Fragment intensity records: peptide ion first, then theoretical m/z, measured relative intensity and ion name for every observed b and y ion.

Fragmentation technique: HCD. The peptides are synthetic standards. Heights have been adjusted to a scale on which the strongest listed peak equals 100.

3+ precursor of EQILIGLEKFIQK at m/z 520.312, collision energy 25
147.113 | 2 y(1)
258.108 | 7 b(2)
275.171 | 2 y(2)
371.193 | 1 b(3)
396.734 | 1 y(6)++
453.276 | 2 y(7)++
481.787 | 96 y(8)++
535.324 | 3 y(4)
538.329 | 72 y(9)++
594.871 | 100 y(10)++
651.413 | 83 y(11)++
663.419 | 2 y(5)
715.443 | 1 y(12)++
792.461 | 3 y(6)
962.567 | 6 y(8)
1075.651 | 1 y(9)

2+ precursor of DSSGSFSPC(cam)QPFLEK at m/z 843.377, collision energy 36
147.113 | 12 y(1)
203.066 | 14 b(2)
276.155 | 16 y(2)
290.098 | 4 b(3)
347.120 | 5 b(4)
389.239 | 23 y(3)
434.152 | 7 b(5)
509.755 | 10 y(8)++
536.308 | 10 y(4)
581.220 | 2 b(6)
633.361 | 100 y(5)
668.252 | 2 b(7)
761.419 | 5 y(6)
921.450 | 9 y(7)
1018.503 | 44 y(8)
1105.535 | 19 y(9)
1252.603 | 4 y(10)
1339.635 | 2 y(11)

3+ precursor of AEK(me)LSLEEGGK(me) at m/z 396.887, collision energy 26
161.128 | 14 y(1)
201.087 | 5 b(2)
218.150 | 13 y(2)
272.160 | 7 b(5)++
275.171 | 87 y(3)
343.198 | 2 b(3)
393.224 | 4 b(7)++
404.214 | 100 y(4)
456.282 | 17 b(4)
494.787 | 26 y(9)++
533.257 | 74 y(5)
543.314 | 94 b(5)
559.309 | 18 y(10)++
646.341 | 9 y(6)
656.398 | 51 b(6)
733.373 | 2 y(7)
785.440 | 17 b(7)

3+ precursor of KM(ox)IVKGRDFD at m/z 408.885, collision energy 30
134.045 | 48 y(1)
281.113 | 14 y(2)
369.182 | 14 y(6)++
389.222 | 13 b(3)
418.717 | 14 y(7)++
472.771 | 8 b(8)++
475.259 | 17 y(8)++
488.290 | 7 b(4)
548.776 | 25 y(9)++
552.241 | 10 y(4)
609.263 | 100 y(5)
737.358 | 47 y(6)
836.426 | 30 y(7)

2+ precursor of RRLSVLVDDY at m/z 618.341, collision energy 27
182.081 | 4 y(1)
297.108 | 3 y(2)
313.210 | 1 b(2)
363.243 | 4 b(6)++
412.135 | 1 y(3)
412.777 | 7 b(7)++
470.290 | 84 b(8)++
527.804 | 100 b(9)++

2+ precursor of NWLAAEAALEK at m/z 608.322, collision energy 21
147.113 | 3 y(1)
276.155 | 4 y(2)
301.130 | 70 b(2)
389.239 | 3 y(3)
414.214 | 48 b(3)
458.261 | 2 y(9)++
460.277 | 3 y(4)
485.251 | 15 b(4)
531.314 | 7 y(5)
551.301 | 7 y(10)++
556.288 | 6 b(5)
660.356 | 11 y(6)
685.330 | 3 b(6)
731.393 | 34 y(7)
802.430 | 90 y(8)
915.515 | 100 y(9)
1101.594 | 1 y(10)

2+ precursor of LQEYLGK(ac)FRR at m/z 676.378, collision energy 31
175.119 | 75 y(1)
242.150 | 98 b(2)
371.193 | 59 b(3)
409.753 | 12 y(6)++
491.285 | 100 y(7)++
534.256 | 11 b(4)
555.806 | 15 y(8)++
619.836 | 60 y(9)++
705.415 | 13 y(5)
1110.605 | 37 y(8)
1177.636 | 42 b(9)

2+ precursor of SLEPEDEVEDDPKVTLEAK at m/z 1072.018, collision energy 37
147.113 | 15 y(1)
201.123 | 55 b(2)
218.150 | 33 y(2)
330.166 | 5 b(3)
347.193 | 13 y(3)
460.277 | 14 y(4)
561.324 | 36 y(5)
622.822 | 2 y(11)++
660.393 | 16 y(6)
671.288 | 3 b(6)
788.488 | 3 y(7)
800.331 | 3 b(7)
885.540 | 100 y(8)
898.925 | 2 b(16)++
907.439 | 4 y(16)++
1000.567 | 7 y(9)
1028.502 | 2 y(18)++
1115.594 | 9 y(10)
1244.637 | 14 y(11)
1343.705 | 7 y(12)
1472.748 | 2 y(13)
1587.775 | 3 y(14)

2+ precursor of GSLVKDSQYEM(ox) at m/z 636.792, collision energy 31
145.061 | 2 b(2)
166.053 | 100 y(1)
258.145 | 14 b(3)
295.096 | 19 y(2)
357.213 | 9 b(4)
458.159 | 13 y(3)
485.308 | 3 b(5)
600.335 | 6 b(6)
687.367 | 5 b(7)
815.426 | 17 b(8)
916.372 | 14 y(7)
978.489 | 10 b(9)
1015.440 | 8 y(8)
1107.532 | 9 b(10)

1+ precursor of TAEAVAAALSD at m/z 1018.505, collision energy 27
173.092 | 4 b(2)
302.135 | 8 b(3)
373.172 | 37 b(4)
472.240 | 28 b(5)
543.277 | 38 b(6)
547.272 | 11 y(6)
614.314 | 76 b(7)
646.341 | 5 y(7)
685.352 | 100 b(8)
798.436 | 33 b(9)
885.468 | 11 b(10)

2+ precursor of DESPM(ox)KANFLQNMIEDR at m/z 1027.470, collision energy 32
175.119 | 76 y(1)
245.077 | 15 b(2)
290.146 | 41 y(2)
332.109 | 9 b(3)
419.188 | 56 y(3)
429.162 | 6 b(4)
532.273 | 32 y(4)
576.197 | 6 b(5)
663.313 | 21 y(5)
739.875 | 26 y(12)++
775.329 | 24 b(7)
777.356 | 41 y(6)
861.919 | 94 y(14)++
889.372 | 15 b(8)
905.415 | 100 y(7)
969.956 | 26 y(16)++
1018.499 | 85 y(8)
1165.567 | 38 y(9)
1279.610 | 91 y(10)
1350.647 | 91 y(11)
1478.742 | 15 y(12)

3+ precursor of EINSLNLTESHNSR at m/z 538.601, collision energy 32
175.119 | 5 y(1)
243.134 | 13 b(2)
257.130 | 4 y(4)++
262.151 | 7 y(2)
300.646 | 9 y(5)++
357.177 | 3 b(3)
365.167 | 3 y(6)++
376.194 | 21 y(3)
415.691 | 33 y(7)++
472.233 | 31 y(8)++
513.253 | 21 y(4)
529.255 | 67 y(9)++
585.797 | 34 y(10)++
600.285 | 49 y(5)
629.313 | 36 y(11)++
686.334 | 31 y(12)++
729.327 | 53 y(6)
830.375 | 100 y(7)
943.459 | 30 y(8)
1057.502 | 38 y(9)
1170.586 | 5 y(10)

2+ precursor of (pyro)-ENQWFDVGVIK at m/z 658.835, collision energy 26
147.113 | 16 y(1)
226.082 | 19 b(2)
260.197 | 28 y(2)
354.141 | 80 b(3)
359.265 | 4 y(3)
389.229 | 1 y(7)++
416.287 | 38 y(4)
482.269 | 38 y(8)++
515.355 | 22 y(5)
540.220 | 45 b(4)
546.298 | 6 y(9)++
630.382 | 65 y(6)
687.289 | 11 b(5)
777.451 | 100 y(7)
802.315 | 9 b(6)
901.384 | 4 b(7)
958.405 | 5 b(8)
963.530 | 83 y(8)